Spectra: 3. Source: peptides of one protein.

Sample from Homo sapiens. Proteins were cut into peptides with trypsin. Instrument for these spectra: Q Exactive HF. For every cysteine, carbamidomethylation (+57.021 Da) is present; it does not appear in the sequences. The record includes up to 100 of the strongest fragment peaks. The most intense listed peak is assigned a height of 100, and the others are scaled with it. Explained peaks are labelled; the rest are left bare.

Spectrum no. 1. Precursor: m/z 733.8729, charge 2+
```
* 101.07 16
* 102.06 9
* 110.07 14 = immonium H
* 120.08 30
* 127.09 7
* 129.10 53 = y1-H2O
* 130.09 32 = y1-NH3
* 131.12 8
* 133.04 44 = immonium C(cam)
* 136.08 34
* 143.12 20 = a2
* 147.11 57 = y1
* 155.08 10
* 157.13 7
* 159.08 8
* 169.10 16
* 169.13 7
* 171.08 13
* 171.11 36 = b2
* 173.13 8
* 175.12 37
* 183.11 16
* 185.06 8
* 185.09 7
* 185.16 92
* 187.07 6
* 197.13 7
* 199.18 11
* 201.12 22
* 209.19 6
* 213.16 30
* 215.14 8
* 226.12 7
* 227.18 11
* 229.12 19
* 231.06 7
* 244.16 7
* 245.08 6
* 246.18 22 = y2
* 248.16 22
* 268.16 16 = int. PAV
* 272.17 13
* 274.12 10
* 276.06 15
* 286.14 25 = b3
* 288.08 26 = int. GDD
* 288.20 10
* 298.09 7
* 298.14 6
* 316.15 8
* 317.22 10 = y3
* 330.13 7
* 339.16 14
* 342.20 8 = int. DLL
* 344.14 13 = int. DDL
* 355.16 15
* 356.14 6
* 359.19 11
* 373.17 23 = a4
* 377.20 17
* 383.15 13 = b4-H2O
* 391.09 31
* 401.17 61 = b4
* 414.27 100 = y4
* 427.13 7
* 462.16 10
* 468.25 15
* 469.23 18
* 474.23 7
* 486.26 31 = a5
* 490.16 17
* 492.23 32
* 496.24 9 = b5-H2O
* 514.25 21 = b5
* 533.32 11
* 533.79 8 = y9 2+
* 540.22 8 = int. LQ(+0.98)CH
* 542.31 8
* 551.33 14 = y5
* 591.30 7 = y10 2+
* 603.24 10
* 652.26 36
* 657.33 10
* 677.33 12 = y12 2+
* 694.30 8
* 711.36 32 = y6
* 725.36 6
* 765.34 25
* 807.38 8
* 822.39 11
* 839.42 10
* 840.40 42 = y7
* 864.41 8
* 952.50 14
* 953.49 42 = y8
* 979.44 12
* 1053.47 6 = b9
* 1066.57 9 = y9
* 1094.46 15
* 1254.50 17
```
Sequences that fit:
  LGDDLLQ(+0.98)CHPAVK [99%]

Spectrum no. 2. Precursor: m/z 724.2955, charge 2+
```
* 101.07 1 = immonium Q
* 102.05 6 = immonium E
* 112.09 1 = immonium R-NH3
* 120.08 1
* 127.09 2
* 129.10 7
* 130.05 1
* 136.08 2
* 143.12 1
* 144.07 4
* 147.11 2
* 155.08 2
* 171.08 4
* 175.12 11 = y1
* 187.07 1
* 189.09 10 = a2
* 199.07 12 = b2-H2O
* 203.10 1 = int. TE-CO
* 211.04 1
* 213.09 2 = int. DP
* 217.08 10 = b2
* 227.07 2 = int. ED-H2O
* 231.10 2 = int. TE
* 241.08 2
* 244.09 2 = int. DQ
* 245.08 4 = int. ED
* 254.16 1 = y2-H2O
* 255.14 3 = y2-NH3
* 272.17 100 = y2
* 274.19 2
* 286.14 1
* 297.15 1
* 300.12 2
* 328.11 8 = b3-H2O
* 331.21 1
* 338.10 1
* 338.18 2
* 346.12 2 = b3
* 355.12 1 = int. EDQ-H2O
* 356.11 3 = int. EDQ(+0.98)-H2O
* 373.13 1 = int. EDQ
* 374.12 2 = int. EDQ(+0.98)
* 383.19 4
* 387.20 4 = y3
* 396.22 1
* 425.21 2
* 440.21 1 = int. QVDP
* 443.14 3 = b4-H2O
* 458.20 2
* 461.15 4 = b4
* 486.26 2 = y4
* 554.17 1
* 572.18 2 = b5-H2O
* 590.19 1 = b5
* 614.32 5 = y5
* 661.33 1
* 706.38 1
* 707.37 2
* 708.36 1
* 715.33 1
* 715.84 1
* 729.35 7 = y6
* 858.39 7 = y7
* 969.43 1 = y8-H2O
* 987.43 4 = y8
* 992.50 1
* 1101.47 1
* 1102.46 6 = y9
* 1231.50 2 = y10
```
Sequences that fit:
  DTEDQ(+0.98)EDQVDPR [99%]

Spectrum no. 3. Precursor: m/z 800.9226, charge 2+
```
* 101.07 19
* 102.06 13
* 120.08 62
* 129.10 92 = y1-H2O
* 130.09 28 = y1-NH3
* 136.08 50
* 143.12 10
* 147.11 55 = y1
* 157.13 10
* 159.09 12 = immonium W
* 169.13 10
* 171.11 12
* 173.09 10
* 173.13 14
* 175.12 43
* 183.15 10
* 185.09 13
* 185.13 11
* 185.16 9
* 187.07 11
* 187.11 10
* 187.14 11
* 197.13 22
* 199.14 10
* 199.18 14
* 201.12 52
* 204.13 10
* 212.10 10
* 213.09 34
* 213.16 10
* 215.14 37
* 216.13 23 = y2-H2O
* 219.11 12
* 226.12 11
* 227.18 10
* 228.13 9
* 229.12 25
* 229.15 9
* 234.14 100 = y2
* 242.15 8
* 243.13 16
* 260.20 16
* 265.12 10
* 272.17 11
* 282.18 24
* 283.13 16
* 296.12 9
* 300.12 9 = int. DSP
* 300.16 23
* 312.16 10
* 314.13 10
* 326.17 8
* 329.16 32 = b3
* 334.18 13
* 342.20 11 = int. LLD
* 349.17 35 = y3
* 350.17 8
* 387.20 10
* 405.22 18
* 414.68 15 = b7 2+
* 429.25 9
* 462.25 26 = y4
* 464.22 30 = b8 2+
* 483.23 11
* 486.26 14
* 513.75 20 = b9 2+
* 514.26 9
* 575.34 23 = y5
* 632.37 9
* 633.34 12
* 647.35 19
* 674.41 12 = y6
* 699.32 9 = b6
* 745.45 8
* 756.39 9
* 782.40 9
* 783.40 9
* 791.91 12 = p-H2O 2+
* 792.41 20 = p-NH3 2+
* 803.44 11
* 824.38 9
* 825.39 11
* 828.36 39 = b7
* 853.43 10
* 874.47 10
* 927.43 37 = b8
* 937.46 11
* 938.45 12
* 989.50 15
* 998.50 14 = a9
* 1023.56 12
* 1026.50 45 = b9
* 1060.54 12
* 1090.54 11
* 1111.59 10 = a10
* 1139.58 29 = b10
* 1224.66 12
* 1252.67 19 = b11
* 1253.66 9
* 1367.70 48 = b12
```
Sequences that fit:
  RGDSPWQ(+0.98)VVLLDSK [99%]

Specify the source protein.
Vitamin K-dependent protein C (PROC, P04070).

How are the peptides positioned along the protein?
LGDDLLQCHPAVK (168-180), DTEDQEDQVDPR (200-211), RGDSPWQVVLLDSK (220-233).

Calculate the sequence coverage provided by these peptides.
39 out of 461 residues (8%).